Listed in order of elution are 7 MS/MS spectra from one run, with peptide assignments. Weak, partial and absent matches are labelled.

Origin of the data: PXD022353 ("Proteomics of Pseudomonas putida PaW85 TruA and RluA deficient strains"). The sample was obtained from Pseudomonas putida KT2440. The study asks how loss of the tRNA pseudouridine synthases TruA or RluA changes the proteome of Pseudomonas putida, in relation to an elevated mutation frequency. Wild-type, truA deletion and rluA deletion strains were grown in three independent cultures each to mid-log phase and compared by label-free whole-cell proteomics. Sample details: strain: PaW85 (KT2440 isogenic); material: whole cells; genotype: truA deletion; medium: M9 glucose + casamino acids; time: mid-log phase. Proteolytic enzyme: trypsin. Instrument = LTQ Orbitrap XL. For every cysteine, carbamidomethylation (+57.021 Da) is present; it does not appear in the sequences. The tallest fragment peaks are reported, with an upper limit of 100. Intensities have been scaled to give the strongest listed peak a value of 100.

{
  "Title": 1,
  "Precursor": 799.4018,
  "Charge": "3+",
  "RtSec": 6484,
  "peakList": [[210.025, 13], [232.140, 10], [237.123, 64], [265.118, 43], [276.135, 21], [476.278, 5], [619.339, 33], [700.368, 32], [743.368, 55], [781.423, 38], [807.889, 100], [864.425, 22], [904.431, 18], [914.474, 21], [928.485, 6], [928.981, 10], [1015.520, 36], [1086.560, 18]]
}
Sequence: TYFQKLPADGSTATDVSHSTIR selected as M+1, probable
Elemental formula: C104H163N29O36; Explained intensity: 76%; Observed mass: 2395.184 Da (M+1 peak); Residues whose order the peaks leave open: T1-Y2, F3-Q4, P7-T12, D15-V16, S17-H18, S19-R22
Fragment assignments: a2 237.123; b2 265.118; internal FQ 276.135; y4 476.278; y6 700.368; b6 781.423; y16^2 807.889; y17^2 864.425; y8 914.474; y18^2 928.485; y18^2 M+1 928.981; y9 1015.520; y10 1086.560

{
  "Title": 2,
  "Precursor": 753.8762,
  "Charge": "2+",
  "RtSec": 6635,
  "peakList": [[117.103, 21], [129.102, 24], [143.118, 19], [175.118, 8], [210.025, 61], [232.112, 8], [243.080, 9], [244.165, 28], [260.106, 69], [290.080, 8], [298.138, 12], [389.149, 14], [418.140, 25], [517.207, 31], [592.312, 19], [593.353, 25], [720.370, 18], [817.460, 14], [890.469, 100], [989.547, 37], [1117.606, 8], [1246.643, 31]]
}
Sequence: VCEQVGLQGGSFPK selected as M+1, secure
Elemental formula: C65H104N18O21S; Explained intensity: 71%; Observed mass: 1505.738 Da (M+1 peak); Residues whose order the peaks leave open: V1-C2, G6-L7, G9-F12, P13-K14
Fragment assignments: y1-18 129.102; a2 232.112; y2 244.165; b2 260.106; internal CE 290.080; b3 389.149; internal CEQ 418.140; b4 517.207; y6 592.312; y7 720.370; y9 890.469; y10 989.547; y11 1117.606; y12 1246.643

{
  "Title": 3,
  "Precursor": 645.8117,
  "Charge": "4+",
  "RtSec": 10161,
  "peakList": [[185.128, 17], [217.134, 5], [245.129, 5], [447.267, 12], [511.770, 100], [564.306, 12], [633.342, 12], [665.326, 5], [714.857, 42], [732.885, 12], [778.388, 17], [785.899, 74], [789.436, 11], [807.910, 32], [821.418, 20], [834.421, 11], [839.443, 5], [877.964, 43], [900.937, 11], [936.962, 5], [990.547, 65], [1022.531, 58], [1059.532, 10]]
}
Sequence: YGHYSVAGESVWDHPFLWGSKR selected as M+2, probable
Elemental formula: C121H164N32O32; Explained intensity: 32%; Observed mass: 2579.218 Da (M+2 peak); Residues whose order the peaks leave open: Y1-A7, G8-E9, S10-V11, W12-D13, P15-L17, G19-R22
Fragment assignments: y4 447.267; y9^2 564.306; y5 633.342; y11^2 714.857; y13^2 807.910; y15^2 900.937; y8 990.547

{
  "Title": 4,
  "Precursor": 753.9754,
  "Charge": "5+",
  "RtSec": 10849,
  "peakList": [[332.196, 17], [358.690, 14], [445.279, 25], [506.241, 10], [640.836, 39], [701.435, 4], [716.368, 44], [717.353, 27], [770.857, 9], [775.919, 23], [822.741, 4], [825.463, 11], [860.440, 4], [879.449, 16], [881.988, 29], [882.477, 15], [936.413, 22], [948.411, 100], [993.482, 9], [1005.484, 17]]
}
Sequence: KIYGGGILSSPKETVYSLSDEPEHQAFDPIEAMR selected as M+1, uncertain
Observed mass: 3764.841 Da (M+1 peak)
Fragment assignments: y6^2 358.690; y4 506.241; y6 716.368; y13^2 770.857; b17-18^2 881.988; b17-17^2 882.477; y16^2 936.413

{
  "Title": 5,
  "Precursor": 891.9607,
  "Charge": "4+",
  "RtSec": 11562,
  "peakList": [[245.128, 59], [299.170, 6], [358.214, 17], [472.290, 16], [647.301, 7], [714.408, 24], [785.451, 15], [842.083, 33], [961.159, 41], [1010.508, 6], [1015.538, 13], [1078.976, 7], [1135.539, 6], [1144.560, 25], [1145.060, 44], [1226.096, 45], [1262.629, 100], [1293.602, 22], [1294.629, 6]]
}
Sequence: LLDEPKATIEQLCEHIQGPDYPTEAEIVTPR selected as M+2, uncertain
Observed mass: 3563.814 Da (M+2 peak)
Fragment assignments: internal IQG 299.170; y4 472.290; y6 714.408; y7 785.451; y9 1015.538; b20^2 1144.560; b20^2 M+1 1145.060; b21^2 1226.096

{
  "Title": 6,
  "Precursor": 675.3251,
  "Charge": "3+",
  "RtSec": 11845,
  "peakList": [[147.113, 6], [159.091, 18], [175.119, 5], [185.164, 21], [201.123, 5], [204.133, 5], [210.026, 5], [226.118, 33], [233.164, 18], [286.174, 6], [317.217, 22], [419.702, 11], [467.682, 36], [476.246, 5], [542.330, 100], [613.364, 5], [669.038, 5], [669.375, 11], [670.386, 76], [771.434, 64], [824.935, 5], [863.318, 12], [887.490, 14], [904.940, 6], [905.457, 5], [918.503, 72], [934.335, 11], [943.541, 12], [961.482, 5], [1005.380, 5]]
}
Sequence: QACMGWEAAVFTGAPQLGK selected as M+2, secure
Elemental formula: C89H136N24O26S2; Explained intensity: 69%; Observed mass: 2022.953 Da (M+2 peak); Residues whose order the peaks leave open: Q1-E7, P15-Q16
Fragment assignments: y1 147.113; immonium W 159.091; y2 204.133; internal PQ 226.118; y3 317.217; y5 542.330; y6 613.364; y7 670.386; y8 771.434; b7 863.318; y9 918.503; b9 1005.380

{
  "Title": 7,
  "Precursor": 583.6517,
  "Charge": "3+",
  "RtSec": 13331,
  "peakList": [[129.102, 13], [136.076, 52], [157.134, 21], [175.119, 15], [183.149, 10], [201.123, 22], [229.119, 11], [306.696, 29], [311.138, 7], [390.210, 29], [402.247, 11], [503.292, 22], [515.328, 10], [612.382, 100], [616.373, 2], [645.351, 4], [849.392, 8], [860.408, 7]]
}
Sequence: AIGDAFVDAYLPIVQR selected as M+1, probable
Elemental formula: C81H126N20O23; Explained intensity: 66%; Observed mass: 1747.933 Da (M+1 peak); Residues whose order the peaks leave open: A1-A9, Y10-L11, V14-Q15
Fragment assignments: immonium Y 136.076; a2 157.134; y1 175.119; y5^2 306.696; y3 402.247; y4 515.328; y5 612.382; b9 860.408